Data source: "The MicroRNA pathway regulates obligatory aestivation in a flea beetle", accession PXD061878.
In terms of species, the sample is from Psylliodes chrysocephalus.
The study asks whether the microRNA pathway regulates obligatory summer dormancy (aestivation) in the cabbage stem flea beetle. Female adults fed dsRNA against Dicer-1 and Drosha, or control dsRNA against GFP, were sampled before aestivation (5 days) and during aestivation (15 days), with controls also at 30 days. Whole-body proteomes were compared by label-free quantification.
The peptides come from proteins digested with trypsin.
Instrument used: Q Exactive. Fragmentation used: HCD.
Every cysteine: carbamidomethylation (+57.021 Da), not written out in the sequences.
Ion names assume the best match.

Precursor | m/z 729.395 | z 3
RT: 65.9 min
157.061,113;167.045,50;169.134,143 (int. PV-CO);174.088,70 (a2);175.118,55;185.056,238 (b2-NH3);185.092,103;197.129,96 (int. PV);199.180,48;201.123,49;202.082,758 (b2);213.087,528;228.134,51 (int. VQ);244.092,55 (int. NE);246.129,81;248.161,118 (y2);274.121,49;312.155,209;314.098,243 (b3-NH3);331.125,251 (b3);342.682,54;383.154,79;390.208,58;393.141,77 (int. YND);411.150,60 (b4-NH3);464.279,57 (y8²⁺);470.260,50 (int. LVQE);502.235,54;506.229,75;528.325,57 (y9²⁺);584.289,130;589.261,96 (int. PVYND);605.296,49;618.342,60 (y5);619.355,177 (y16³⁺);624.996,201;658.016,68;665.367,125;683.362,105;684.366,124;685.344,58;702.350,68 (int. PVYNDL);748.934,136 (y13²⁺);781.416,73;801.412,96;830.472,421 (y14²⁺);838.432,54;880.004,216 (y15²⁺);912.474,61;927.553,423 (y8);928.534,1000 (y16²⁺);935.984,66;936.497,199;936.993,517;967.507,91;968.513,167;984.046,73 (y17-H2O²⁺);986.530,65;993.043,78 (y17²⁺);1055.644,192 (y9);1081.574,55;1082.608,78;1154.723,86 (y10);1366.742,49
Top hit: SNEPVYNDLVKPLVQEITK
ID confidence: 99%
Chemical formula: C98H160N24O32; Bonds covered: 10 of 18; Species: Psylliodes chrysocephalus; Observed mass: 2185.163 Da; Residues the ladder does not order: S1-N2, N7-L9, P12-V14, Q15-I17, T18-K19